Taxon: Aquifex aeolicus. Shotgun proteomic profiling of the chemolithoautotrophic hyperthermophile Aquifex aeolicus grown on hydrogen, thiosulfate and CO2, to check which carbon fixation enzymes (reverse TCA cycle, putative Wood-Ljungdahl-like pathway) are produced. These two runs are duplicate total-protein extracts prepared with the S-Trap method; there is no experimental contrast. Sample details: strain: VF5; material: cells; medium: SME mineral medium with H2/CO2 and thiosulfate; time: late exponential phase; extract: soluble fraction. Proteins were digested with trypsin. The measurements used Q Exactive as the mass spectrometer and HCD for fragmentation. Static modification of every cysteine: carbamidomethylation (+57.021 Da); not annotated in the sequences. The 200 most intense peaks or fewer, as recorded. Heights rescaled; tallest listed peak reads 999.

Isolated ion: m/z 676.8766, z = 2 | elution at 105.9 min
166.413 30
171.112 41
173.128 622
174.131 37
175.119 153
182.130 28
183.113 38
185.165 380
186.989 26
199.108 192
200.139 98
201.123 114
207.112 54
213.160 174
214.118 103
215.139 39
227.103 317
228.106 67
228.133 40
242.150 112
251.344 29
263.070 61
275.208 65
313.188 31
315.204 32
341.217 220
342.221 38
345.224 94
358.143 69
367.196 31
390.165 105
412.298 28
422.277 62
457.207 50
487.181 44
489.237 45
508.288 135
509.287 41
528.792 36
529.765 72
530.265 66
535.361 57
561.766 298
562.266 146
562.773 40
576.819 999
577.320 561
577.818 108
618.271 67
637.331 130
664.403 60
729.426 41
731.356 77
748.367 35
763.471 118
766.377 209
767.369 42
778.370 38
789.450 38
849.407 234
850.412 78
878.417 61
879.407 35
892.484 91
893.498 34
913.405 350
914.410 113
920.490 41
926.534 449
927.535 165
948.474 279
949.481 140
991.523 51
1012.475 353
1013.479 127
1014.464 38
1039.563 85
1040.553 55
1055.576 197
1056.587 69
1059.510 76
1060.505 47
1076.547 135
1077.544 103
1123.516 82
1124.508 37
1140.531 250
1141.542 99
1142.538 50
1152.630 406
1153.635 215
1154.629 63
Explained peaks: y(2) = 275.208 | y(3) = 422.277 | y(4) = 535.361 | y(5) = 664.403 | y(6) = 763.471 | y(7) = 926.534 | y(8) = 1055.576 | y(9) = 1152.630 | y(9)(2+) = 576.819 | b(2) = 201.123 | b(2)-H2O = 183.113 | a(2) = 173.128 | internal-PEY = 390.165 | internal-PEYV = 489.237 | internal-PEYVEL = 731.356 | a(2) isotope = 174.131 | y(9)(2+) isotope = 577.320 | y(9)(2+) 2nd isotope = 577.818 | y(7) isotope = 927.535 | y(8) isotope = 1056.587 | y(9) isotope = 1153.635 | y(9) 2nd isotope = 1154.629
Assignment: SIPEYVELFKK (almost certain, 99%)
Elemental formula: C65H101N13O18 | Calculated monoisotopic mass: 1351.7388 Da | Error: -0.1 ppm | Matched intensity: 40% | Protein: Cytochrome-c peroxidase (ENJ61_09355, A0A7C5L3X4) | Species: Aquifex aeolicus
Likely interfering peptide: VLQVM[+15.9949]EEYGLR (2+), giving y(1) = 175.119 | b(2) = 213.160 | b(3) = 341.217 | y(3) = 345.224 | y(4) = 508.288 | y(5) = 637.331 | y(6) = 766.377 | y(7) = 913.405 | y(8) = 1012.475 | y(9) = 1140.531